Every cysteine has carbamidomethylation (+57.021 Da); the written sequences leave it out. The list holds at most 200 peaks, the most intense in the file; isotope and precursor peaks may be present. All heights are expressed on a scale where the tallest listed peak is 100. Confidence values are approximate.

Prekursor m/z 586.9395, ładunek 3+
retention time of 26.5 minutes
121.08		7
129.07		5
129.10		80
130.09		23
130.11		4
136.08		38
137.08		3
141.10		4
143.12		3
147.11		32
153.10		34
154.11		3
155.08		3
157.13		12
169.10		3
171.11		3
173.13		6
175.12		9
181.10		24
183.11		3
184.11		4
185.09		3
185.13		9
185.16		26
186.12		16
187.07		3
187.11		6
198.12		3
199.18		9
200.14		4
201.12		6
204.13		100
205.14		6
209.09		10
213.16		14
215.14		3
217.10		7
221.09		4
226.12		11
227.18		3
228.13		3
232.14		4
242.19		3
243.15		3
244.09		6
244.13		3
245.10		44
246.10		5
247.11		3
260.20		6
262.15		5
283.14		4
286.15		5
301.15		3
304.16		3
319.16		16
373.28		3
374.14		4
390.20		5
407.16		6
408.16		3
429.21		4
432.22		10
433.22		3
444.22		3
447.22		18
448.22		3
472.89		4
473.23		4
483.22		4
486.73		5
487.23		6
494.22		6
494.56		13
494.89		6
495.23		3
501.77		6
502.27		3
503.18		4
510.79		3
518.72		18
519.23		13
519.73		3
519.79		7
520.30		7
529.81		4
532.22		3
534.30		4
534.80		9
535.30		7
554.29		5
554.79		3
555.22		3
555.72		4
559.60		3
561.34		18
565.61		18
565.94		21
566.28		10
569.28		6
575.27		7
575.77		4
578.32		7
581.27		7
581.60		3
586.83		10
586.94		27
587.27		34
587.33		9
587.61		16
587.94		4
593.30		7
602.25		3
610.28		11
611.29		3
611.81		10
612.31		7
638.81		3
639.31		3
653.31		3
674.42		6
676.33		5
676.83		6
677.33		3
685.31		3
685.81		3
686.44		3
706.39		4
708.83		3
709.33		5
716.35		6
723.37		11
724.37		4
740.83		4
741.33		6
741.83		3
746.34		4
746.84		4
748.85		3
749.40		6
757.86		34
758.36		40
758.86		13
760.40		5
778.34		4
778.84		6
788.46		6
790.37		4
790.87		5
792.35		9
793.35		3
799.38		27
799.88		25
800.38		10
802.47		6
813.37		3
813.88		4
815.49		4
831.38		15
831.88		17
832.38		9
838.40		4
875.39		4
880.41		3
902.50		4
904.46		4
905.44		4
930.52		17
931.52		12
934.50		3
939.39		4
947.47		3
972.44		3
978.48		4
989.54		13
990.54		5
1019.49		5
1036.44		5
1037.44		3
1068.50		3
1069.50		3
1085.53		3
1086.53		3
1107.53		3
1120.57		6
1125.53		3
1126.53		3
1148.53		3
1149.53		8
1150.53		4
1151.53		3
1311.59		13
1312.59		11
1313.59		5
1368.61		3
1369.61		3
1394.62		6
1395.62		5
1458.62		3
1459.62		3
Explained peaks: y1 +K 147.11 | y2 +G 204.13 | y3 +D 319.16 | y4 +A 390.20 | y5 +G 447.22 | y6 +Y 610.28 | y7 +L 723.37 | y8 +D 838.40 | y10²⁺ +RI 554.29 | y11²⁺ +D 611.81 | y12²⁺ +E 676.33 | y13²⁺ +Y 757.86 | y14²⁺ +M(ox) 831.38 | b2 +PM(ox) 245.10 | b8 1036.44 | b8²⁺ 518.72 | b9 +L 1149.53 | b9²⁺ 575.27 | b11 +YG 1369.61 | b11²⁺ 685.31 | b13²⁺ +AD 778.34 | y1-H2O 129.10 | y1-NH3 130.09 | y2-H2O 186.12 | y2-NH3 187.11 | y3-H2O 301.15 | y5-H2O 429.21 | y13-H2O²⁺ 748.85 | y14-CH4SO²⁺ 799.38 | b2-CH4SO 181.10 | b8-CH4SO 972.44 | b9-CH4SO 1085.53 | a2 217.10 | prec-CH4SO³⁺ 565.61 | prec-NH3³⁺ 581.27 | prec³⁺ 586.94 | GAD internal 244.09 | YGAD internal 407.16 | Y immonium 136.08 | y1-H2O isotope 130.11 | Y immonium isotope 137.08 | y2 isotope 205.14 | b2 isotope 246.10 | YGAD internal isotope 408.16 | y5 isotope 448.22 | b8²⁺ isotope 519.23 | b8²⁺ 2nd isotope 519.73 | y10²⁺ isotope 554.79 | prec-CH4SO³⁺ isotope 565.94 | prec-CH4SO³⁺ 2nd isotope 566.28 | b9²⁺ isotope 575.77 | prec-NH3³⁺ isotope 581.60 | prec³⁺ isotope 587.27 | prec³⁺ 2nd isotope 587.61 | prec³⁺ 3rd isotope 587.94 | y6 isotope 611.29 | y11²⁺ isotope 612.31 | y12²⁺ isotope 676.83 | b11²⁺ isotope 685.81 | y7 isotope 724.37 | y13²⁺ isotope 758.36 | y13²⁺ 2nd isotope 758.86 | b13²⁺ isotope 778.84 | y14-CH4SO²⁺ isotope 799.88 | y14-CH4SO²⁺ 2nd isotope 800.38 | y14²⁺ isotope 831.88 | y14²⁺ 2nd isotope 832.38 | b8 isotope 1037.44 | b9-CH4SO isotope 1086.53 | b9 isotope 1150.53 | b9 2nd isotope 1151.53
Possible sequences:
1. PM(ox)YEDRIDLYGADGK (confidence 0.99)
PTMs: oxidation on M2
Calculated monoisotopic mass: 1757.7931 Da
Matched intensity: 57%
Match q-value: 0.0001
Protein match: Methyl-coenzyme M reductase II subunit beta (mrtB, P21111)
Position in protein: 2-16

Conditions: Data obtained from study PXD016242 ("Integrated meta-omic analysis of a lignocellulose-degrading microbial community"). Recorded for this sample: organism: SEM1b microbial consortium (Ruminiclostridium thermocellum, Coprothermobacter proteolyticus, Methanothermobacter thermautotrophicus and others); material: cells from culture; medium: spruce cellulose medium; time: 23 h. Enzyme used for proteolysis: trypsin. The instrument was Q Exactive, and the fragmentation method was HCD.